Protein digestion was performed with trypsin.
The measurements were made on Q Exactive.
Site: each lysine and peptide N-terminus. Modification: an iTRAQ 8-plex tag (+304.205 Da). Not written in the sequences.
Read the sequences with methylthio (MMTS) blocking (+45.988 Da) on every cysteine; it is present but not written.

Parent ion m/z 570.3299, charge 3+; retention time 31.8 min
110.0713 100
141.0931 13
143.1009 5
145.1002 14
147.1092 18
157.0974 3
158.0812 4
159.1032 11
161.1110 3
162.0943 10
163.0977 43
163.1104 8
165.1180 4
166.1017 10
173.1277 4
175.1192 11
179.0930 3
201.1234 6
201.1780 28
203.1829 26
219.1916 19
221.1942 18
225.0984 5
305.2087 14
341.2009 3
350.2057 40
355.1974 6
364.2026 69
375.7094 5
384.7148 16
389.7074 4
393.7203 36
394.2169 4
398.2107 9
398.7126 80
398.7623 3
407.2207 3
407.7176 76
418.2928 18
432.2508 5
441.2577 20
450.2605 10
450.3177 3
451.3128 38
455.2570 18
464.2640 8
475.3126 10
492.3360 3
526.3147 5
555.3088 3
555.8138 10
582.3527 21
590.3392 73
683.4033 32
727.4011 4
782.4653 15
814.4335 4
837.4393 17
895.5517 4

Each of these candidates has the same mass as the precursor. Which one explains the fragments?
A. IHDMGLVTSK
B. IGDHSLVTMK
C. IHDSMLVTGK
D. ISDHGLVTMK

(B)
The b and y ions that match come to 2 for A, 13 for B, 2 for C and 9 for D.

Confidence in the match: high, 99%
Peak labels: 110.0713 [imm(H)] | 173.1277 [int. SL-CO] | 201.1234 [int. SL] | 225.0984 [int. HS] | 305.2087 [cleaved tag] | 355.1974 [b4-H2O 2+] | 364.2026 [b4 2+] | 398.7126 [b5-H2O 2+] | 407.7176 [b5 2+] | 418.2928 [b1] | 451.3128 [y1] | 455.2570 [b6-H2O 2+] | 464.2640 [b6 2+] | 475.3126 [b2] | 555.3088 [b8-H2O 2+] | 582.3527 [y2] | 590.3392 [b3] | 683.4033 [y3] | 727.4011 [b4] | 782.4653 [y4] | 814.4335 [b5] | 895.5517 [y5]